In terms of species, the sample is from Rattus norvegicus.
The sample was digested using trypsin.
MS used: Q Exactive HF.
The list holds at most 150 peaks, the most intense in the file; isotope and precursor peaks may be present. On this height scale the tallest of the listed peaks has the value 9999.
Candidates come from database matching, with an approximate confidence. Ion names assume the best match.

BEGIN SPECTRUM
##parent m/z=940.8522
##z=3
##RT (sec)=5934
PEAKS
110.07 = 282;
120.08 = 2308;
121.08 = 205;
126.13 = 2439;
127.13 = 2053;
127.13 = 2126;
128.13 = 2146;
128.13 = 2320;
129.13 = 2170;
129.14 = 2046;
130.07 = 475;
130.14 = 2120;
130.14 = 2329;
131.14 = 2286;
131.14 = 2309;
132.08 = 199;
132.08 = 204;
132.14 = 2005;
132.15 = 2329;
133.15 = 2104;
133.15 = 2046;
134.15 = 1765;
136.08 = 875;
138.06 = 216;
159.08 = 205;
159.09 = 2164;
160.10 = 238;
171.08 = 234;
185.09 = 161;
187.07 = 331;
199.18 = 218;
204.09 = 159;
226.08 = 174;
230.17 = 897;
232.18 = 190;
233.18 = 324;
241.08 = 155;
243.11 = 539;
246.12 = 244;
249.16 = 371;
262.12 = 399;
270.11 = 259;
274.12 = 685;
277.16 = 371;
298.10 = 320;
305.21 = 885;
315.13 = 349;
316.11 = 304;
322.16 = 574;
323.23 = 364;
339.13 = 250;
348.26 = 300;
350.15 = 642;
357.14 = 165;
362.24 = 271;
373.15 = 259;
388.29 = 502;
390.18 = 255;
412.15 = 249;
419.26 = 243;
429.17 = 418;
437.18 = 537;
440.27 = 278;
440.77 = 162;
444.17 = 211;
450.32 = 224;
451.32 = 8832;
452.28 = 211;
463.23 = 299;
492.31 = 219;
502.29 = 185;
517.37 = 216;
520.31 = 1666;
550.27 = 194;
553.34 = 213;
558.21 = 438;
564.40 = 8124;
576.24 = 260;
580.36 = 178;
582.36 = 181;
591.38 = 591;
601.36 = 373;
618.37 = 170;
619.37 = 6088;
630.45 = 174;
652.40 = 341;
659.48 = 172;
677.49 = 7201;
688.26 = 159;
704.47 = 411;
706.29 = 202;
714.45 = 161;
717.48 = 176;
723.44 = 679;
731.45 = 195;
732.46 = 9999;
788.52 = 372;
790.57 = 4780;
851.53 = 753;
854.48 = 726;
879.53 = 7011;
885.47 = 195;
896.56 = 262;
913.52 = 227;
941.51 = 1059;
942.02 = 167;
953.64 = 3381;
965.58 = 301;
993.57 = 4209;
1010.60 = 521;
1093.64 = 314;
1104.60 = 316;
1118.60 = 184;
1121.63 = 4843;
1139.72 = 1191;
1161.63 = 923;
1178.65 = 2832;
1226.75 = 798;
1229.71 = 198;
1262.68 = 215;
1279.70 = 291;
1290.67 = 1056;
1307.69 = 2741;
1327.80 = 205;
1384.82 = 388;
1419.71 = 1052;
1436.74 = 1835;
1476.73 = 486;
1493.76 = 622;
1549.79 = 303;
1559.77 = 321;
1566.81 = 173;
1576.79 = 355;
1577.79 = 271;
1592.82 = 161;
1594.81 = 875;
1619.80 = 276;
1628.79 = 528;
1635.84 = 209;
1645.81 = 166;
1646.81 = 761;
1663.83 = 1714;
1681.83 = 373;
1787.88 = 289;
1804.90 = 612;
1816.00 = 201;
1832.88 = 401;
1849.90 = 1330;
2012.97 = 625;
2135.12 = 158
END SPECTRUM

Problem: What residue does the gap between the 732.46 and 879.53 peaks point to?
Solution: Difference 147.07, in line with phenylalanine (F) (residue mass 147.07).

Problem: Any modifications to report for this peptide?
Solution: Yes, specifically a TMTpro tag on the N-terminus and a TMTpro tag on K20.

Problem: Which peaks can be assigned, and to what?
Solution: 451.32 -> y1; 564.40 -> y2; 677.49 -> y3; 790.57 -> y4; 953.64 -> y5; 1139.72 -> y6; 1226.75 -> y7; 1327.80 -> y8; 1384.82 -> y9; 362.24 -> b1; 419.26 -> b2; 520.31 -> b3; 619.37 -> b4; 732.46 -> b5; 879.53 -> b6; 993.57 -> b7; 1121.63 -> b8; 1178.65 -> b9; 1307.69 -> b10; 1436.74 -> b11; 1493.76 -> b12; 1594.81 -> b13; 1681.83 -> b14; 659.48 -> y3-H2O; 502.29 -> b3-H2O; 601.36 -> b4-H2O; 714.45 -> b5-H2O; 1104.60 -> b8-NH3; 1161.63 -> b9-NH3; 1290.67 -> b10-NH3; 1419.71 -> b11-NH3; 1476.73 -> b12-NH3; 1576.79 -> b13-H2O; 1663.83 -> b14-H2O; 1849.90 -> b15-H2O; 2012.97 -> b16-H2O; 492.31 -> a3; 591.38 -> a4; 704.47 -> a5; 851.53 -> a6; 965.58 -> a7; 1093.64 -> a8; 1279.70 -> a10; 1566.81 -> a13; 159.08 -> internal GT; 187.07 -> internal GE; 243.11 -> internal NQ; 246.12 -> internal SW-CO; 249.16 -> internal YI-CO; 262.12 -> internal FN; 274.12 -> internal SW; 277.16 -> internal YI; 298.10 -> internal GEE-H2O; 315.13 -> internal QGE; 316.11 -> internal GEE; 322.16 -> internal WY-CO; 350.15 -> internal WY; 390.18 -> internal FNQ; 429.17 -> internal NQGE; 437.18 -> internal SWY; 444.17 -> internal QGEE; 463.23 -> internal WYI; 550.27 -> internal SWYI; 120.08 -> imm. F; 136.08 -> imm. Y; 159.09 -> imm. W; 305.21 -> cleaved tag; 126.13 -> tag reporter; 127.13 -> tag reporter; 127.13 -> tag reporter; 128.13 -> tag reporter; 128.13 -> tag reporter; 129.13 -> tag reporter; 129.14 -> tag reporter; 130.14 -> tag reporter; 130.14 -> tag reporter; 131.14 -> tag reporter; 131.14 -> tag reporter; 132.14 -> tag reporter; 132.15 -> tag reporter; 133.15 -> tag reporter; 133.15 -> tag reporter; 134.15 -> tag reporter; 121.08 -> imm. F 13C; 160.10 -> imm. W 13C; 1577.79 -> b13-H2O 13C

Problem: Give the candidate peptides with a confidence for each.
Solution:
  (+304.21)-GGTVLFNQGEEGTSWYIILK(+304.21) (0.99)

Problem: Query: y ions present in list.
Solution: y1, y2, y3, y4, y5, y6, y7, y8 and y9.

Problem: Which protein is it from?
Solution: Rap guanine nucleotide exchange factor 4 (Rapgef4, D3KR63), residues 380 to 399.

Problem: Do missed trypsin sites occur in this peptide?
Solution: No.

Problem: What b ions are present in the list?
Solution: b1, b2, b3, b4, b5, b6, b7, b8, b9, b10, b11, b12, b13 and b14.